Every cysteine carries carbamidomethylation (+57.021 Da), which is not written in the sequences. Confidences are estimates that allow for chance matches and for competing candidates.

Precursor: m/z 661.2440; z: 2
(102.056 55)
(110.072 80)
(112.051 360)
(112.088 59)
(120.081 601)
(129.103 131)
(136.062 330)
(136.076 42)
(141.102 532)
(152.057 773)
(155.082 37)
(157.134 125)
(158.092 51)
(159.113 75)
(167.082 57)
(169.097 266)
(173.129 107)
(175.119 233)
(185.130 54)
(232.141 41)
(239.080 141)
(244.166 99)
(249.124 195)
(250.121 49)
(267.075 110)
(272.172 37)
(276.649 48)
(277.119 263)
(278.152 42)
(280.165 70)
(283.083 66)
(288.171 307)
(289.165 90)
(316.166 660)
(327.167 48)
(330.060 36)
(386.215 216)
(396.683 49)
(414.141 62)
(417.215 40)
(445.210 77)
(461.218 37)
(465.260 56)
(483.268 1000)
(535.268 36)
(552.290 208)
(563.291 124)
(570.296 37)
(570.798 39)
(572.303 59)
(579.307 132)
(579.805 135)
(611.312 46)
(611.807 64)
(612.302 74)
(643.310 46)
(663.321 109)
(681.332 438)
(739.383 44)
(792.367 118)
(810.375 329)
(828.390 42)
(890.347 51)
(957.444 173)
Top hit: S[Phospho]VFEES[Phospho]PPGGR
Match confidence: secure, 99%
Molecular formula: C50H78N14O24P2; Bonds covered: 7 of 10; Protein match: alpha-1,3-glucan synthase (NCU08132, Q7S4J9); Residues: 1910-1920; Organism: Neurospora crassa; Precursor neutral mass: 1320.473 Da; Order not fixed by the main ion series: S1-V2, E4-S6
Assignments:
- imm(E), 102.056
- imm(R-NH3), 112.088
- imm(F), 120.081
- internal PG, 155.082
- y_1-NH3, 158.092
- b_2-H3PO4, 169.097
- y_1, 175.119
- y_2, 232.141
- a_2, 239.080
- internal FE-CO, 249.124
- b_2, 267.075
- y_6-H3PO4 2+, 276.649
- internal FE, 277.119
- y_3, 289.165
- b_3-H3PO4, 316.166
- y_4, 386.215
- b_3, 414.141
- b_4-H3PO4, 445.210
- y_5, 483.268
- y_6-H3PO4, 552.290
- y_7-H3PO4, 681.332
- y_8-H3PO4, 810.375
- y_8-H2O, 890.347
- y_9-H3PO4, 957.444

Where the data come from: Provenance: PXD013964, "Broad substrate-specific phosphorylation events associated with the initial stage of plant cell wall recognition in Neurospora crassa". The analysed material came from Neurospora crassa. Experimental condition: strain: FGSC 2489; genotype: wild type; medium: Vogel's salts, pre-grown on 2% sucrose; treatment: D-xylose; dose: 2 mM; time: 2 minute; extract: IMAC phosphopeptide enrichment. Digestion of the proteins employed trypsin. Source instrument: Q Exactive.